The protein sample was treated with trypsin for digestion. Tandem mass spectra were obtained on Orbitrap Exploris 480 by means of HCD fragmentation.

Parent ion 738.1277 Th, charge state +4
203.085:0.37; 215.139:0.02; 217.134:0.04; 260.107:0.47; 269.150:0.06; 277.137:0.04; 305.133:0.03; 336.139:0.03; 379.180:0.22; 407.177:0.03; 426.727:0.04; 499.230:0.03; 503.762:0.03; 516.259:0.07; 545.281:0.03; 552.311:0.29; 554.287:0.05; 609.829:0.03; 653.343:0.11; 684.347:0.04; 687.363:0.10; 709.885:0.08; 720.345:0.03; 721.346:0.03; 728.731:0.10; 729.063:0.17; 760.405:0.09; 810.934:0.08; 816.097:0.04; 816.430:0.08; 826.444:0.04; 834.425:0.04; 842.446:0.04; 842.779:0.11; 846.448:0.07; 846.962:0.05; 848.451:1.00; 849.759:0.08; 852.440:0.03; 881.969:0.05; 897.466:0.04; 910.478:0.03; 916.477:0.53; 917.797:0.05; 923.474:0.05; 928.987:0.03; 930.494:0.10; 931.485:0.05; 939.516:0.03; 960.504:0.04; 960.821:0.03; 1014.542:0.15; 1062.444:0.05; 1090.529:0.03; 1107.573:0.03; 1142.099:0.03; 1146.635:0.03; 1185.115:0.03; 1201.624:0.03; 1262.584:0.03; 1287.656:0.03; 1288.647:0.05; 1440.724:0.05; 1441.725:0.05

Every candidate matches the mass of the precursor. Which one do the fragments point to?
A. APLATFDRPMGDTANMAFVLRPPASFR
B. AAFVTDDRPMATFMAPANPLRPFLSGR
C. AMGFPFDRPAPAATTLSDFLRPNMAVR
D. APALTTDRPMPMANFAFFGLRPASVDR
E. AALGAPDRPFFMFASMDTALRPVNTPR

AMGFPFDRPAPAATTLSDFLRPNMAVR, option C.

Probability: 0.99
Fragment annotation: b2 at 203.085, internal TL at 215.139, b3 at 260.107, internal MGF at 336.139, a4 at 379.180, b4 at 407.177, internal PFDR at 516.259, y9++ at 552.311, y10++ at 609.829, y11++ at 653.343, internal PFDRPA at 684.347, y6 at 687.363, y12++ at 709.885, y20+++ at 728.731, y20+++ M+1 at 729.063, y13++ at 760.405, y14++ at 810.934, y22+++ at 816.097, y22+++ M+1 at 816.430, y7-NH3 at 826.444, y15++ at 846.448, y23+++ at 848.451, y16++ at 881.969, y24+++ at 897.466, y25+++ at 916.477, y17++ at 930.494, y8-NH3 at 939.516, y19++ at 1014.542, b10 at 1090.529, y10-NH3 at 1201.624, y11-H2O at 1287.656, y11-NH3 at 1288.647